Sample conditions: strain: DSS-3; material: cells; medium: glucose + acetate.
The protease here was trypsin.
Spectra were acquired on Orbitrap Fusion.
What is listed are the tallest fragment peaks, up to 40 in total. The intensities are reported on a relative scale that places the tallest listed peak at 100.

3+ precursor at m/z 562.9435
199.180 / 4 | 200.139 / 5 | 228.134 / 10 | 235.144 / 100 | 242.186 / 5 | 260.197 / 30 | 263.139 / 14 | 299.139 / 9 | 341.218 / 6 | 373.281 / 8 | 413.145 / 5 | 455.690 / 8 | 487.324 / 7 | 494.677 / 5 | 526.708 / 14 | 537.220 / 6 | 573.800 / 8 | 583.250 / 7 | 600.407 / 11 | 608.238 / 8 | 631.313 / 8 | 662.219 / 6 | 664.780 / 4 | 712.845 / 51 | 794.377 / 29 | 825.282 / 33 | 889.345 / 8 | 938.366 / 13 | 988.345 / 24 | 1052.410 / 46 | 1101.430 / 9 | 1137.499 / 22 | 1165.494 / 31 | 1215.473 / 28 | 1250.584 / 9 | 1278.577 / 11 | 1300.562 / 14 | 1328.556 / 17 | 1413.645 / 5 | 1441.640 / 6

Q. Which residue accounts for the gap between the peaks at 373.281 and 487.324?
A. Taking the difference yields 114.043, in agreement with asparagine (N), residue mass 114.043.

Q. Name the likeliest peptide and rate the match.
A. {"VYYDRDC[Carbamidomethyl]DINLIK": "99%"}

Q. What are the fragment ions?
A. 200.139 -> int(IN-CO); 228.134 -> int(IN); 235.144 -> a2; 242.186 -> y2-H2O; 260.197 -> y2; 263.139 -> b2; 341.218 -> int(INL); 373.281 -> y3; 487.324 -> y4; 573.800 -> y9^2; 600.407 -> y5; 631.313 -> y10^2; 712.845 -> y11^2; 794.377 -> y12^2